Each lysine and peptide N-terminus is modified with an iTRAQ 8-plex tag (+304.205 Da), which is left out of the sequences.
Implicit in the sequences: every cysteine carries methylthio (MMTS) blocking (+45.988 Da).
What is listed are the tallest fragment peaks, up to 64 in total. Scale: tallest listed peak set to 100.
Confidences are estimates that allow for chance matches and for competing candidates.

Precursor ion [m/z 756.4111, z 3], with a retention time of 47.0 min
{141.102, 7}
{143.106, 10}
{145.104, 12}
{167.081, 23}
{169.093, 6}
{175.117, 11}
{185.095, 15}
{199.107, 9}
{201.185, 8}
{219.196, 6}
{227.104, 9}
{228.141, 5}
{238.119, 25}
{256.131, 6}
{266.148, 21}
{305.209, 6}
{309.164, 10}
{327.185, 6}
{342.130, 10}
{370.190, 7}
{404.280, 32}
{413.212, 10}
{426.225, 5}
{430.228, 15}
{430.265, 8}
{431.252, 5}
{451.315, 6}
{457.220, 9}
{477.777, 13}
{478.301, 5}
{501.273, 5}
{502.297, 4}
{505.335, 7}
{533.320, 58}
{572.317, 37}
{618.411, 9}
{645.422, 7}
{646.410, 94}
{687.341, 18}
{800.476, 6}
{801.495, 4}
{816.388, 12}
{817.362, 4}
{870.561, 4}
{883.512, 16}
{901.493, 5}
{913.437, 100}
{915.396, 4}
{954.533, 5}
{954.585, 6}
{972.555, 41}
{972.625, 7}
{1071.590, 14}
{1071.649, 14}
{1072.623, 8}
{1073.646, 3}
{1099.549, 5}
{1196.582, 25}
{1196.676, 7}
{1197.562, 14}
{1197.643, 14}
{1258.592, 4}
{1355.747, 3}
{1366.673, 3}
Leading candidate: VELPGTAVPSVPEDAAPASR (prob. 99%)
Modified residues: only the fixed ones; Chemical formula: C92[13C]7H163N26[15N]O33; Precursor mass error: +0.1 ppm; Explained intensity: 61%; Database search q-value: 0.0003
Annotation:
{141.102, 7} = unknown
{143.106, 10} = unknown
{145.104, 12} = unknown
{167.081, 23} = unknown
{169.093, 6} = unknown
{175.117, 11} = y_1+
{185.095, 15} = unknown
{199.107, 9} = PE-CO internal
{201.185, 8} = unknown
{219.196, 6} = unknown
{227.104, 9} = PE internal
{228.141, 5} = unknown
{238.119, 25} = unknown
{256.131, 6} = unknown
{266.148, 21} = unknown
{305.209, 6} = unknown
{309.164, 10} = unknown
{327.185, 6} = unknown
{342.130, 10} = PED internal
{370.190, 7} = unknown
{404.280, 32} = b_1+
{413.212, 10} = y_4-NH3+
{426.225, 5} = unknown
{430.228, 15} = unknown
{430.265, 8} = unknown
{431.252, 5} = unknown
{451.315, 6} = unknown
{457.220, 9} = y_9++
{477.777, 13} = unknown
{478.301, 5} = unknown
{501.273, 5} = y_5+
{502.297, 4} = unknown
{505.335, 7} = a_2+
{533.320, 58} = b_2+
{572.317, 37} = y_6+
{618.411, 9} = a_3+
{645.422, 7} = unknown
{646.410, 94} = b_3+
{687.341, 18} = y_7+
{800.476, 6} = b_5+
{801.495, 4} = unknown
{816.388, 12} = y_8+
{817.362, 4} = unknown
{870.561, 4} = unknown
{883.512, 16} = b_6-H2O+
{901.493, 5} = unknown
{913.437, 100} = y_9+
{915.396, 4} = unknown
{954.533, 5} = unknown
{954.585, 6} = unknown
{972.555, 41} = b_7+
{972.625, 7} = unknown
{1071.590, 14} = unknown
{1071.649, 14} = b_8+
{1072.623, 8} = unknown
{1073.646, 3} = unknown
{1099.549, 5} = y_11+
{1196.582, 25} = y_12+
{1196.676, 7} = unknown
{1197.562, 14} = unknown
{1197.643, 14} = unknown
{1258.592, 4} = unknown
{1355.747, 3} = unknown
{1366.673, 3} = y_14+

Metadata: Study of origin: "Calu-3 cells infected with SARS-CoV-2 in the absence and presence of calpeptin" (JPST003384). This one is from Homo sapiens. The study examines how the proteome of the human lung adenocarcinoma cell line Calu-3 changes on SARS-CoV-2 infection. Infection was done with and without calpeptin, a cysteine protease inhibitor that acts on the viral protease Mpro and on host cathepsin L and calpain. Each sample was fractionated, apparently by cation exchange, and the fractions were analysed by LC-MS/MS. The sample: strain: Calu-3; material: cells. The digestion used trypsin. Spectra were acquired on TripleTOF 5600.